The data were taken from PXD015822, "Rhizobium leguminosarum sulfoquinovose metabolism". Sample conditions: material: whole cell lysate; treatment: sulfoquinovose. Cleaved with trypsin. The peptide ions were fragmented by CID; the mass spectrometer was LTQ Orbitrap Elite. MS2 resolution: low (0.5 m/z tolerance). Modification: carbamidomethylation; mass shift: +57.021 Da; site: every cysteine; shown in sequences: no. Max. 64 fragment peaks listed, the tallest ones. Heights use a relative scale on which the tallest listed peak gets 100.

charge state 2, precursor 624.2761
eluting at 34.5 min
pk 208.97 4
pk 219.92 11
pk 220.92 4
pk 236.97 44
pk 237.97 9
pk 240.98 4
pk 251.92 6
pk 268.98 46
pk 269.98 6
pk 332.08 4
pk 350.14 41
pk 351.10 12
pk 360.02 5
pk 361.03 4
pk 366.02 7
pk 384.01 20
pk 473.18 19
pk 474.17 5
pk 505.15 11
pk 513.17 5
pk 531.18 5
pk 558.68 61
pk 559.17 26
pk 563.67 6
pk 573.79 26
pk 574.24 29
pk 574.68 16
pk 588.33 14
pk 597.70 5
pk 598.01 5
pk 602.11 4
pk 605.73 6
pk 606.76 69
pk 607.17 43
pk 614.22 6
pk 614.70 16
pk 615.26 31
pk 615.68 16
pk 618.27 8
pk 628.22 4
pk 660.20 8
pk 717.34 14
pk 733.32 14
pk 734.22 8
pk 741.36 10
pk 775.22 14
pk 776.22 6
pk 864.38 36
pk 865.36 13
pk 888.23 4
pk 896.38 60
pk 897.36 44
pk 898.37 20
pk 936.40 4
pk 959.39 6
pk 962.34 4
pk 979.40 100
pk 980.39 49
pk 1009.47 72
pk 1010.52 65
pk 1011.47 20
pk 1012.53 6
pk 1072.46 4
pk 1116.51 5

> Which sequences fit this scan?
MHDFEDLANR (99%)

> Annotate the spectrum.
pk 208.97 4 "unknown"
pk 219.92 11 "unknown"
pk 220.92 4 "unknown"
pk 236.97 44 "unknown"
pk 237.97 9 "unknown"
pk 240.98 4 "a2"
pk 251.92 6 "unknown"
pk 268.98 46 "b2"
pk 269.98 6 "unknown"
pk 332.08 4 "unknown"
pk 350.14 41 "unknown"
pk 351.10 12 "unknown"
pk 360.02 5 "y3"
pk 361.03 4 "unknown"
pk 366.02 7 "b3-H2O"
pk 384.01 20 "b3"
pk 473.18 19 "y4"
pk 474.17 5 "y4 iso1"
pk 505.15 11 "unknown"
pk 513.17 5 "b4-H2O"
pk 531.18 5 "b4"
pk 558.68 61 "y9 2+"
pk 559.17 26 "unknown"
pk 563.67 6 "unknown"
pk 573.79 26 "unknown"
pk 574.24 29 "unknown"
pk 574.68 16 "unknown"
pk 588.33 14 "y5"
pk 597.70 5 "unknown"
pk 598.01 5 "unknown"
pk 602.11 4 "unknown"
pk 605.73 6 "unknown"
pk 606.76 69 "unknown"
pk 607.17 43 "unknown"
pk 614.22 6 "unknown"
pk 614.70 16 "unknown"
pk 615.26 31 "precursor-H2O 2+"
pk 615.68 16 "unknown"
pk 618.27 8 "unknown"
pk 628.22 4 "unknown"
pk 660.20 8 "b5"
pk 717.34 14 "y6"
pk 733.32 14 "unknown"
pk 734.22 8 "unknown"
pk 741.36 10 "unknown"
pk 775.22 14 "b6"
pk 776.22 6 "b6 iso1"
pk 864.38 36 "y7"
pk 865.36 13 "y7 iso1"
pk 888.23 4 "b7"
pk 896.38 60 "unknown"
pk 897.36 44 "unknown"
pk 898.37 20 "unknown"
pk 936.40 4 "unknown"
pk 959.39 6 "b8"
pk 962.34 4 "y8-NH3"
pk 979.40 100 "y8"
pk 980.39 49 "y8 iso1"
pk 1009.47 72 "unknown"
pk 1010.52 65 "unknown"
pk 1011.47 20 "unknown"
pk 1012.53 6 "unknown"
pk 1072.46 4 "unknown"
pk 1116.51 5 "y9"

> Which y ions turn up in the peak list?
y3, y4, y5, y6, y7, y8 and y9.

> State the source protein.
phosphoenolpyruvate--protein phosphotransferase (A4A59_00745, A0A154ILG8, Rhizobium leguminosarum), residues 304 to 313 (shared; other genes: 10).

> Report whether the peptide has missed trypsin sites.
Missed cleavages: none.

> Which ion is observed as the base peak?
At m/z 979.40: y8, corresponding to the last 8 residues (DFEDLANR), charge 1+.